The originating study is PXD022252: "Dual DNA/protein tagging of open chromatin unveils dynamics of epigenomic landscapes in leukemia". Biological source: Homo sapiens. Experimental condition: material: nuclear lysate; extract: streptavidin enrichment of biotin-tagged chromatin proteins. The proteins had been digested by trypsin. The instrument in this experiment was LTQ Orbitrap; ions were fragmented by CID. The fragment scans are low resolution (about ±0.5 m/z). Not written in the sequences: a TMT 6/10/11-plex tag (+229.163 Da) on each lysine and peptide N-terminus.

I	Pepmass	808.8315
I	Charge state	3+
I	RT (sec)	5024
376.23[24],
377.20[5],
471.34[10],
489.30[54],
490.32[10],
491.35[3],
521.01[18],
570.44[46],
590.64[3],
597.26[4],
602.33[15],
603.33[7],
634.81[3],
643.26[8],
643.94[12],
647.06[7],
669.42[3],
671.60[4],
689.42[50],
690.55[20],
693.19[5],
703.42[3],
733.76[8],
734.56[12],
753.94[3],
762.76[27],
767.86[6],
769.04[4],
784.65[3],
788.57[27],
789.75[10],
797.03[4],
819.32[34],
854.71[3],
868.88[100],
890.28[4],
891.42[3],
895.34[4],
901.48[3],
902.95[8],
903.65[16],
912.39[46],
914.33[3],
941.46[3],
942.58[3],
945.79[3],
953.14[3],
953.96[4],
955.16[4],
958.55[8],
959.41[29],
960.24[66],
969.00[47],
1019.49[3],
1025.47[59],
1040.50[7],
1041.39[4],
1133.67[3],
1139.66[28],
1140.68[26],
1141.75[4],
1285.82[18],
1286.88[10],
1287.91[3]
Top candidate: RIEIAEVVPTEGLVSILK
Confidence in the match: 99%
PTMs: only the fixed ones
Chemical formula: C105[13C]8H196N24[15N]2O31
Theoretical neutral mass: 2423.4769 Da
Mass error: -1.7 ppm
Intensity explained: 71%
Bonds covered: 11 of 17
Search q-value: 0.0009
From protein: Consortin (CNST, Q6PJW8)
Neutral mass: 2423.473 Da
Explained peaks:
376.23: y1
377.20: y1 M+1
489.30: y2
490.32: y2 M+1
521.01: b7²⁺
570.44: b8²⁺
602.33: y3
603.33: y3 M+1
643.26: y10²⁺
669.42: b10²⁺
689.42: y4
690.55: y4 M+1
733.76: b11²⁺ or y12-H2O²⁺
762.76: b12²⁺
788.57: y5
789.75: y5 M+1
819.32: b13²⁺
868.88: b14²⁺
912.39: b15²⁺
941.46: b6
958.55: y7
969.00: b16²⁺
1025.47: b17²⁺
1040.50: b7
1041.39: b7 M+1
1139.66: b8
1285.82: y10
1286.88: y10 M+1